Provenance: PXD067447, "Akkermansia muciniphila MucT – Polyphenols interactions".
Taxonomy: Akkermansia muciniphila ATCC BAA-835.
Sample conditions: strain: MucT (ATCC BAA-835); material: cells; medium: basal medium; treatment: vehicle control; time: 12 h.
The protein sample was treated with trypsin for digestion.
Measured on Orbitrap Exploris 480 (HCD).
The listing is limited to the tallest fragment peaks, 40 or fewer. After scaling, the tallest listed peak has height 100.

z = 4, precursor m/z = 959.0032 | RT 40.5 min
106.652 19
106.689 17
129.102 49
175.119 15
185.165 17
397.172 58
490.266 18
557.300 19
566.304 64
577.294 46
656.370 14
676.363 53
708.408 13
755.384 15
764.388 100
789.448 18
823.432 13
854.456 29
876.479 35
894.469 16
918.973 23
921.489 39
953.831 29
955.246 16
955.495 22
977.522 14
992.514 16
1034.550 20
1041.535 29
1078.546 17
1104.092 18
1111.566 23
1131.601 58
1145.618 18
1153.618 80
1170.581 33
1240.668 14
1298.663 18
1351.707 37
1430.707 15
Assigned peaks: 175.119 -> y1 +R; 490.266 -> y4 +LSD; 577.294 -> y5 +S; 676.363 -> y6 +V; 789.448 -> y7 +L; 876.479 -> y8 +S; 977.522 -> y9 +T; 1034.550 -> y10 +G; 1131.601 -> y11 +P; 566.304 -> y11²⁺; 1430.707 -> y14 +PSD; 764.388 -> y15²⁺ +P; 656.370 -> b12²⁺; 557.300 -> b15³⁺ +LNM; 1104.092 -> b19²⁺; 1153.618 -> b20²⁺ +V; 1351.707 -> b24²⁺; 755.384 -> y15-H2O²⁺; 185.165 -> a2; 397.172 -> internal PPSD
Interpretation: LVNKSGKEQDIVLNMFKFDVPPSDPGTSLVSLSDR
Confidence: 0.90
Mods: none
Elemental formula: C169H274N44O55S
Share of listed intensity explained: 61%
Backbone bonds with an ion: 14 of 34
Protein match: Hyalurononglucosaminidase (Amuc_0052, B2ULA9)
Species: Akkermansia muciniphila
Order not shown by the fragments: L1-V12, L13-M15, F16-D19, P22-D24, L32-D34
Likely interfering peptide: DGTPLTARDLFYTKKEFADLVSYAR (3+), giving 708.408 -> y6; 823.432 -> y7; 894.469 -> y8; 1041.535 -> y9; 1170.581 -> y10